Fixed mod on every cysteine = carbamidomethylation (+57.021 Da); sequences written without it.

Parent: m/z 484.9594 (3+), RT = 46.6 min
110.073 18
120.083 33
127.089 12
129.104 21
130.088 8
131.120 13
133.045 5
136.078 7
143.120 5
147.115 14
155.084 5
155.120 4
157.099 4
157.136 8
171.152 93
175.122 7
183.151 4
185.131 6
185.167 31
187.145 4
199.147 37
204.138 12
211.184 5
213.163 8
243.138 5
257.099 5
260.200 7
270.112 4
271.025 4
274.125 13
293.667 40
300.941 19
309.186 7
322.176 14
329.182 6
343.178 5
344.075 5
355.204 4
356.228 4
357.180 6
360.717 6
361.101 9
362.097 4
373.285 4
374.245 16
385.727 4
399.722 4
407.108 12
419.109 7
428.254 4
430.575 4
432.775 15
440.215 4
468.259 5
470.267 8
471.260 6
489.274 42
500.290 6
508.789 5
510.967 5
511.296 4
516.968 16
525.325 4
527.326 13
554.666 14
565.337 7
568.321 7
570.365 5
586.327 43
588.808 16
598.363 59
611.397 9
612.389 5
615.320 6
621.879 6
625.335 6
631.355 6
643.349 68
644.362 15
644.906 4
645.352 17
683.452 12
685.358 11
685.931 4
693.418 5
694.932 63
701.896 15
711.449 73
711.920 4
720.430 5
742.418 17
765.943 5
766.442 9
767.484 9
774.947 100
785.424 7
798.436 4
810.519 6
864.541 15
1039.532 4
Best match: KLDAVALVGPN[+0.9840]GIGK
P(correct): 99%
Calculated mass: 1451.8348 Da
Mass error: +14.8 ppm
Matched intensity: 35%
Cleavages seen: 10 of 14
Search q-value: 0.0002
Fragment matches:
711.45: b7
643.35: y7
598.36: b6
586.33: y6
489.27: y5
293.67: y6²⁺
129.10: y1-H2O
742.42: y8
374.25: y4
147.12: y1
322.18: y7²⁺
527.33: b5
683.45: a7
204.14: y2
130.09: y1-NH3
810.52: b8
357.18: internal DAVA
570.37: a6
428.25: b4
270.11: internal GPN[+0.9840]
356.23: b7²⁺

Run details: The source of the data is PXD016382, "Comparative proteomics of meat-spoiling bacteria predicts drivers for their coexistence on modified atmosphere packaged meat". Recorded for this sample: material: bacterial cells; medium: meat simulation medium; time: exponential growth phase. The enzyme used for digestion was trypsin. Instrument: Q Exactive HF-X (fragmentation by HCD).